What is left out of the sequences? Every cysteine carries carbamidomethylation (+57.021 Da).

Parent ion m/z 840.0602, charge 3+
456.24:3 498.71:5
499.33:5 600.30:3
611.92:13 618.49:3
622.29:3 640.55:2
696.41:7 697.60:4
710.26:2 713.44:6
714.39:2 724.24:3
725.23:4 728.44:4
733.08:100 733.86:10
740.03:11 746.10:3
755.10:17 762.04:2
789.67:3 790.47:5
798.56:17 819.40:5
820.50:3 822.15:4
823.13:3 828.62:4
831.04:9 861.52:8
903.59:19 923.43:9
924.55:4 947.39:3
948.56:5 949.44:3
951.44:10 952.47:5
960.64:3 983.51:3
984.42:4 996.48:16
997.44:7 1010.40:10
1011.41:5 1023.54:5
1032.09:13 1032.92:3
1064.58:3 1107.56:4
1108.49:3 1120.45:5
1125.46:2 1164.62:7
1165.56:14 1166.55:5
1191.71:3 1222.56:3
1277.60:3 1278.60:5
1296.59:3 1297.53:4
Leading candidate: IDINPCPISDGNPEPNYFAGTAR, probability 90%
Mods: only the fixed ones; Molecular formula: C109H164N30O37S; Theoretical neutral mass: 2517.1594 Da; Error: -0.3 ppm; Explained intensity: 37%; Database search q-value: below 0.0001; Order not fixed by the main ion series: I1-N4, P7-I8, D10-N12, P13-E14, P15-Y17, F18-R23
Assigned peaks:
b4 456.24
y11^2+ 611.92
y6 622.29
b6 713.44
b6 iso1 714.39
y14^2+ 755.10
y15^2+ 798.56
y17^2+ 903.59
b8 923.43
b8 iso1 924.55
y18^2+ 983.51
y9 996.48
y9 iso1 997.44
b9 1010.40
b9 iso1 1011.41
y19^2+ 1032.09
b11-NH3 1165.56
b11-NH3 iso1 1166.55
y11 1222.56
b12 1296.59

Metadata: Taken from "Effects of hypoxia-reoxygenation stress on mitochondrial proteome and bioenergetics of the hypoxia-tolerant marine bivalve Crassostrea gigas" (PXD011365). The sample is from Magallana gigas. Recorded for this sample: material: gill mitochondria; extract: phosphoprotein-enriched mitochondrial proteins. The digestion used trypsin. MS2 resolution: low (0.5 m/z tolerance).